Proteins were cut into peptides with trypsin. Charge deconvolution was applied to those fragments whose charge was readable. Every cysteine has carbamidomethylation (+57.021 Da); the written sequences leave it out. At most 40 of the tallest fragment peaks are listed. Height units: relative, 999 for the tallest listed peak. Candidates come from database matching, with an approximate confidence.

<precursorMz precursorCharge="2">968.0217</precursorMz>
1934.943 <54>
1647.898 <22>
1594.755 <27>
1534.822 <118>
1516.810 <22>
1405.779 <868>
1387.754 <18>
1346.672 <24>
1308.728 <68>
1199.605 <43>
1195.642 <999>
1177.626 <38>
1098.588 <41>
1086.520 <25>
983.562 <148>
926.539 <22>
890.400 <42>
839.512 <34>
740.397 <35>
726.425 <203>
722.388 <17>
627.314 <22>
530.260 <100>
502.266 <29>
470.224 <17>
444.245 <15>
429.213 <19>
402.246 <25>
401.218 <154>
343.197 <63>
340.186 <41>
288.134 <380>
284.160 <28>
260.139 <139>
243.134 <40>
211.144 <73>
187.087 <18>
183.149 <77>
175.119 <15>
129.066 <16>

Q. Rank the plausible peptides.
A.
1. TWLEPLPDGSLPNINIR | 0.99

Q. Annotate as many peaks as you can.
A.
175.119 → y1
183.149 → internal PL-CO
211.144 → internal PL
243.134 → internal LE
260.139 → a2
288.134 → b2
340.186 → internal LEP
401.218 → b3
402.246 → y3
429.213 → internal WLE
470.224 → internal PDGSL
502.266 → a4
530.260 → b4
627.314 → b5
722.388 → b6-H2O
726.425 → y6
740.397 → b6
839.512 → y7
926.539 → y8
983.562 → y9
1098.588 → y10
1177.626 → y11-H2O
1195.642 → y11
1308.728 → y12
1405.779 → y13
1516.810 → y14-H2O
1534.822 → y14
1647.898 → y15

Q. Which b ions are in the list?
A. b2, b3, b4, b5 and b6.